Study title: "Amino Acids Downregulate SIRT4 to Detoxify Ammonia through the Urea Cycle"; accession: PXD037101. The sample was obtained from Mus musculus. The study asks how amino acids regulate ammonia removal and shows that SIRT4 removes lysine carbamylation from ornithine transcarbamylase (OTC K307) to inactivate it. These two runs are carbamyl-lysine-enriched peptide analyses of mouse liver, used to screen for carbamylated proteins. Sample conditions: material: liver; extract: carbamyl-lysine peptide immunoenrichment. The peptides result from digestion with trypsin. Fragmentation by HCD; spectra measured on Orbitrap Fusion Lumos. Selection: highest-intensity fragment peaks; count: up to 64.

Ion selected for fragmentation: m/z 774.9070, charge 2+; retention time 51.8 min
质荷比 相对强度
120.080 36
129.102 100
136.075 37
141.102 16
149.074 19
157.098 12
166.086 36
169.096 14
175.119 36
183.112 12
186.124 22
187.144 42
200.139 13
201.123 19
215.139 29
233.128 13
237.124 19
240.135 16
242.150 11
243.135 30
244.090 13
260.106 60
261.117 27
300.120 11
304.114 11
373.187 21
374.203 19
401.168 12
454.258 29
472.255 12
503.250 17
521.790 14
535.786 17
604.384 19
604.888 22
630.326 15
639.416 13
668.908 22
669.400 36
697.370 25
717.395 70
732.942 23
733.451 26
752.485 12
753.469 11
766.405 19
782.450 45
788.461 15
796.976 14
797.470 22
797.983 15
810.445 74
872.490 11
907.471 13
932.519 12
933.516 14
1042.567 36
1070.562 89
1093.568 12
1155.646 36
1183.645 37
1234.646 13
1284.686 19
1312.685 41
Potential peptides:
- LSDRPQLPYLEAF, 0.99
Error: +0.7 ppm
Matched intensity: 40%
Bonds covered: 9 of 12
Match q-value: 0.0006
Specificity: one end was not made by the enzyme
Interpreted peaks:
120.08	imm F
136.08	imm Y
166.09	y1
183.11	b2-H2O
201.12	b2
237.12	y2
454.26	b8++
472.26	b4
503.25	int PYLE
535.79	b9++
697.37	b6
766.41	precursor-NH3++
782.45	a7
810.45	b7
1042.57	a9
1070.56	b9
1155.65	a10
1183.65	b10
1284.69	a11
1312.69	b11